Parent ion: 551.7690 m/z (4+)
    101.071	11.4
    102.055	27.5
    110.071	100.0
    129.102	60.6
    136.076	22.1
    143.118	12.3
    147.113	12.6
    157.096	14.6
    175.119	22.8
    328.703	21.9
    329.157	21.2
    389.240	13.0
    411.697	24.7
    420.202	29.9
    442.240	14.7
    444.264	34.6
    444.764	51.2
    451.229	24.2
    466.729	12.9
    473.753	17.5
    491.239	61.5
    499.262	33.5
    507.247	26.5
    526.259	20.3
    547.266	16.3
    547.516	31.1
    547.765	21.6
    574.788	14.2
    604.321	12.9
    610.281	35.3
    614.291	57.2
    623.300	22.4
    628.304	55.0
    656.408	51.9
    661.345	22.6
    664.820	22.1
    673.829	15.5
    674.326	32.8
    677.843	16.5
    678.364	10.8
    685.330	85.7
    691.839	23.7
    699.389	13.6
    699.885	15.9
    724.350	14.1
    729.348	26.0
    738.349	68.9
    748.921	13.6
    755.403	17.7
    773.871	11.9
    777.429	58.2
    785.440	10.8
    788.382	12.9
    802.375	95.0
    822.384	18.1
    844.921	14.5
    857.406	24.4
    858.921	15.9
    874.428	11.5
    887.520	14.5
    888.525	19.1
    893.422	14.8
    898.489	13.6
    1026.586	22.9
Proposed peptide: RGDIGETQKYYAHAYFER
ID confidence: firm
Close rivals: none in contention
Modified residues: none
Elemental formula: C99H142N28O30
Monoisotopic mass: 2203.0447 Da
Matched intensity: 51%
Bonds covered: 14 of 17
Protein match: Orotidine-5'-phosphate decarboxylase (Amuc_1223, B2URG3)
Position in protein: 94-111
Stretches of unproven order: R1-D3, F16-E17
Assignments:
175.119 → y1
451.229 → y3
614.291 → y4
685.330 → y5
822.384 → y6
411.697 → y6++
893.422 → y7
610.281 → y9++
674.326 → y10++
738.349 → y11++
526.259 → y12+++
329.157 → b3
442.240 → b4
499.262 → b5
628.304 → b6
729.348 → b7
857.406 → b8
574.788 → b10++
691.839 → b12++
507.247 → b13+++
420.202 → b8-H2O++
547.266 → precursor-H2O++++
547.516 → precursor-NH3++++
101.071 → immonium Q
102.055 → immonium E
110.071 → immonium H
136.076 → immonium Y
547.765 → precursor-NH3++++ M+1
Likely also present: VGVDQKGAIEPAVLEK, 3+, precursor 551.65. Ions: y1 147.113, b2 157.096, y3 389.240, b8 755.403, y7 785.440, y10 1026.586

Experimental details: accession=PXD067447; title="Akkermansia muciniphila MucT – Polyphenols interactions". Origin (species): Akkermansia muciniphila ATCC BAA-835. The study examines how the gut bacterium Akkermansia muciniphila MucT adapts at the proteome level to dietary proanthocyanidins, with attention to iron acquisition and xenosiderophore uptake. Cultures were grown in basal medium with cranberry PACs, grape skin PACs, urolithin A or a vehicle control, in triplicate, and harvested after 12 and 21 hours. Experimental condition: strain: MucT (ATCC BAA-835); material: cells; medium: basal medium; treatment: vehicle control; time: 12 h. The peptides result from digestion with trypsin. Fragmentation: HCD; instrument: Orbitrap Exploris 480.